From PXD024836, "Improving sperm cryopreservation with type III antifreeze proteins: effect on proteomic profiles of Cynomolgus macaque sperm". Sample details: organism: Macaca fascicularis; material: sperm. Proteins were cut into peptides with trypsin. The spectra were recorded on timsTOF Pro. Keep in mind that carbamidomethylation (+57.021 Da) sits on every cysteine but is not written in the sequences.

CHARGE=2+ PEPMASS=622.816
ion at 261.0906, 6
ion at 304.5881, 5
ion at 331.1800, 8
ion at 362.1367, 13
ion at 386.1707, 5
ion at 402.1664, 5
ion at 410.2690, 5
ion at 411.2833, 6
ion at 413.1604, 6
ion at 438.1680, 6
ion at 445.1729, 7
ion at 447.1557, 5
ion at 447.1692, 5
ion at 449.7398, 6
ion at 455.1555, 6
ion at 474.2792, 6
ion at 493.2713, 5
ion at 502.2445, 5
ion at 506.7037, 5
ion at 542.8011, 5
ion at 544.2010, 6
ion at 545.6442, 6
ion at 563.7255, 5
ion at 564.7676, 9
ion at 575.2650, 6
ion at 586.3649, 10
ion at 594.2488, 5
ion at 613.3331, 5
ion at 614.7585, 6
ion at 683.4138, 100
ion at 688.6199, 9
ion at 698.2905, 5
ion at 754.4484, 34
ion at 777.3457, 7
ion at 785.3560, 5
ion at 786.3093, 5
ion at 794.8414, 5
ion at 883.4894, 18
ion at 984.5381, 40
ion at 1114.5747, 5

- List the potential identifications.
  METEAPLQVAR
Confidence: very high, 99%
Other contenders: nothing close

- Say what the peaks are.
  m/z 261.0906: b2
m/z 362.1367: b3
m/z 544.2010: b5-H2O
m/z 586.3649: y5
m/z 683.4138: y6
m/z 754.4484: y7
m/z 883.4894: y8
m/z 984.5381: y9

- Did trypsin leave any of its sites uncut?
  No, none.

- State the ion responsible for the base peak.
  m/z 683.4138 = y6; the last 6 residues (PLQVAR), charge 1+.